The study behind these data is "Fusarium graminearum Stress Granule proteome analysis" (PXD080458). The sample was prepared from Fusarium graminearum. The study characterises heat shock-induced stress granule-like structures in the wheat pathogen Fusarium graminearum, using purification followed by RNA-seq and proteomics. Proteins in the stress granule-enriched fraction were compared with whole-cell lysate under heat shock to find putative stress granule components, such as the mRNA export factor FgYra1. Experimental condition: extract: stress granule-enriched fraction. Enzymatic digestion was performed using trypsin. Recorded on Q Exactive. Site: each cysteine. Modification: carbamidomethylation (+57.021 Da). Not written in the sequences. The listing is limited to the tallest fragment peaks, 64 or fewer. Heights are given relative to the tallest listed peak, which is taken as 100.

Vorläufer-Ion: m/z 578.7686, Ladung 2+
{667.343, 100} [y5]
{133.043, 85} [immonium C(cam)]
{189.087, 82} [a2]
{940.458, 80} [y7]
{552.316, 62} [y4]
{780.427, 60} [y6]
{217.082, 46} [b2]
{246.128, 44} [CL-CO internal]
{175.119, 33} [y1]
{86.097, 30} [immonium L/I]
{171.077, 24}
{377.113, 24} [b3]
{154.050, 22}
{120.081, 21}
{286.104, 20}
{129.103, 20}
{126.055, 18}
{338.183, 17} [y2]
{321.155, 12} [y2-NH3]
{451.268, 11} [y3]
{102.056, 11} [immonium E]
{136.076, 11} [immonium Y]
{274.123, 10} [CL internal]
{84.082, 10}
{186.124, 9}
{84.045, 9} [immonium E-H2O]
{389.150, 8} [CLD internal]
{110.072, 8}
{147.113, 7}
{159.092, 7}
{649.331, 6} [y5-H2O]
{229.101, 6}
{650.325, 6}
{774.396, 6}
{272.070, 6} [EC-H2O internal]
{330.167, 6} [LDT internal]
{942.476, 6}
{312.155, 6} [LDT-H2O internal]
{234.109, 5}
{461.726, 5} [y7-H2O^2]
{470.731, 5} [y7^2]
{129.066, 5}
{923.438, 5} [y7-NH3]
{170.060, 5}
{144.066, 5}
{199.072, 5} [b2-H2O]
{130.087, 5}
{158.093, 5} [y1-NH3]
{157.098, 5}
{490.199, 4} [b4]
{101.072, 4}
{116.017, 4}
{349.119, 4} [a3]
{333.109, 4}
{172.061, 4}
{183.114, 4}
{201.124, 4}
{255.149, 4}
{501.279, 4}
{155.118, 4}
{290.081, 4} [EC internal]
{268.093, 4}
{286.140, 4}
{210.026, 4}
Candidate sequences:
1. SECLDTLYR (firm)
PTMs: only the fixed ones
Calculated monoisotopic mass: 1155.5230 Da
Intensity explained: 75%
Cleavages seen: 7 of 8
Observed mass: 1155.523 Da